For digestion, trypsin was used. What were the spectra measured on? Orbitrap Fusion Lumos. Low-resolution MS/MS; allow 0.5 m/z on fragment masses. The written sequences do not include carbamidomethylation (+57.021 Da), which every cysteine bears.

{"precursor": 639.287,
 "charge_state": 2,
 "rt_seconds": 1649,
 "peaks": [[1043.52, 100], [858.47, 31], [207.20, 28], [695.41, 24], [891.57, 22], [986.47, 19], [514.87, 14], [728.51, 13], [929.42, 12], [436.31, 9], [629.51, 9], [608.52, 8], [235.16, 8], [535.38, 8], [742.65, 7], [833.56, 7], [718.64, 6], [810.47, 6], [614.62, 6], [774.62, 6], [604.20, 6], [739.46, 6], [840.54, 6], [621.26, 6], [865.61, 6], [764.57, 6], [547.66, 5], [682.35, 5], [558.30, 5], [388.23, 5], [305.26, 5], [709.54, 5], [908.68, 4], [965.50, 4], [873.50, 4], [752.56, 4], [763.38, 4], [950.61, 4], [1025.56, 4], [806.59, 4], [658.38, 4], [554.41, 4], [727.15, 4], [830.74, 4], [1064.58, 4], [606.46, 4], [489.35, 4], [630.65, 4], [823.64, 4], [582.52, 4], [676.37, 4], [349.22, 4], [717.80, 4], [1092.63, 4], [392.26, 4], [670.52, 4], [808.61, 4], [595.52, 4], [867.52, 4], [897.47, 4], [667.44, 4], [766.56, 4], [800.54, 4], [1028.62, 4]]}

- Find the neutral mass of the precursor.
  The neutral mass is 1276.559 Da, from (m/z − 1.00728) × 2.

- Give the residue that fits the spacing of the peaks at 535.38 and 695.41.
  Observed difference: 160.03. Matching residue: cysteine (C) with carbamidomethylation. Residue mass: 160.03.

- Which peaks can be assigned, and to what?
  207.20 -> a2, 235.16 -> b2, 305.26 -> y3, 349.22 -> b4, 392.26 -> a5, 436.31 -> y4, 535.38 -> y5, 695.41 -> y6, 858.47 -> y7, 929.42 -> y8, 986.47 -> y9, 1025.56 -> y10-H2O, 1043.52 -> y10

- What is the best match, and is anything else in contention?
  AYGGAYCVMASK, very strong

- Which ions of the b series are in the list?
  b2 and b4.

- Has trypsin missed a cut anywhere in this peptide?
  None present.

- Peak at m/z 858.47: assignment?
  The ion y7 accounts for m/z 858.47: the last 7 residues (YCVMASK), charge 1+.

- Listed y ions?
  y3, y4, y5, y6, y7, y8, y9 and y10.